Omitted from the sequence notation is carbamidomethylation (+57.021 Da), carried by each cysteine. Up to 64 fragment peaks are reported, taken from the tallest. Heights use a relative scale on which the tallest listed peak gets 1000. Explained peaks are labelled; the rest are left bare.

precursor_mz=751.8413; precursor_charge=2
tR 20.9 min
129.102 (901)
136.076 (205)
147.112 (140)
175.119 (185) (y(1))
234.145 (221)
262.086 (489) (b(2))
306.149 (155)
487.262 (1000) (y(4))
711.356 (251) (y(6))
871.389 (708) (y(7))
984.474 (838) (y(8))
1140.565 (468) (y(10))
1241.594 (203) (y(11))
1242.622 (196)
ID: TCTGVLCSHPQSR (fairly high, 90%)
Formula: C59H99N21O21S2
Precursor error: -5.7 ppm
Bonds covered: 7 of 12
Taxon: Arabidopsis thaliana
Order not shown by the fragments: T1-C2, G4-V5, S8-H9, P10-S12

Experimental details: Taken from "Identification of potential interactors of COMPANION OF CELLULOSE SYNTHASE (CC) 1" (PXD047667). The sample was obtained from Arabidopsis thaliana. Conditions of this sample: material: seedlings; time: 10 days growth; medium: liquid half-strength Murashige and Skoog with 1% sucrose; extract: microsomal fraction, anti-GFP immunoprecipitation. Proteolysis was carried out with trypsin. Measured on Q Exactive HF (HCD).